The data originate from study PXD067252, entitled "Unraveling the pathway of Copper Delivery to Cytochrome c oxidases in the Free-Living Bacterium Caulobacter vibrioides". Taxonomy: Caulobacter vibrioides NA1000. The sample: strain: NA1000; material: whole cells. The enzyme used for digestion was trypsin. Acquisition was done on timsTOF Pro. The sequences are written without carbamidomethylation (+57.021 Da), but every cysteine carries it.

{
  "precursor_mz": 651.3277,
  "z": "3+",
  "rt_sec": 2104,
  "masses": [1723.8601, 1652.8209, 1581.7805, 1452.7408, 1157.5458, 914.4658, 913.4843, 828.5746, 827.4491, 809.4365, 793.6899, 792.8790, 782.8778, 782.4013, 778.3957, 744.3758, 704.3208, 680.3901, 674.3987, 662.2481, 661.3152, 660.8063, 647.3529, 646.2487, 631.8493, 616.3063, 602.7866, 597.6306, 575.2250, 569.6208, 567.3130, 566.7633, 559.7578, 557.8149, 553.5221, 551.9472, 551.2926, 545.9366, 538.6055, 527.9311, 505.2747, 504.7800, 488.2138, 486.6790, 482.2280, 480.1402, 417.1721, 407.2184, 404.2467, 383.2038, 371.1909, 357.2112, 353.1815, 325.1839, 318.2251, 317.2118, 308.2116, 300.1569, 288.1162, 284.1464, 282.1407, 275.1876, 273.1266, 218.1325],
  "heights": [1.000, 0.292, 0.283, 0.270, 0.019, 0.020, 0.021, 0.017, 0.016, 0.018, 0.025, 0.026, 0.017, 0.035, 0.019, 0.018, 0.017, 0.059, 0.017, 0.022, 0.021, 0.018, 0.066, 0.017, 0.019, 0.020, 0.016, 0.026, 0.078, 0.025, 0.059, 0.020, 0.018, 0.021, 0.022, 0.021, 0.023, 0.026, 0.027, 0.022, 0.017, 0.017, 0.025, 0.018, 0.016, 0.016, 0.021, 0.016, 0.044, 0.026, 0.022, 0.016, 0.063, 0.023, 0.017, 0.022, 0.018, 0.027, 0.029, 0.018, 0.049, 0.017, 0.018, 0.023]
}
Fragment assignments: 404.2467 y(4); 567.3130 y(5) +Y; 680.3901 y(6) +L; 1452.7408 y(12); 1581.7805 y(13) +E; 1652.8209 y(14) +A; 1723.8601 y(15) +A; 300.1569 b(3) +EVA; 371.1909 b(4) +A; 782.4013 y(13)-H2O++; 782.8778 y(13)-NH3++; 282.1407 b(3)-H2O; 353.1815 b(4)-H2O; 482.2280 b(5)-H2O; 383.2038 int. ERP; 575.2250 int. ECER
Suggested sequence: EVAAECERPVMLYSIGK [90%]
Molecular formula: C84H138N22O27S2
Monoisotopic mass: 1950.9543 Da
Intensity explained: 70%
Backbone bonds with an ion: 7 of 16
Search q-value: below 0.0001
Source protein: Sulfate adenylyltransferase subunit 2 (cysD, Q9A881)
Position in protein: 31-47
Measured neutral mass: 1950.961 Da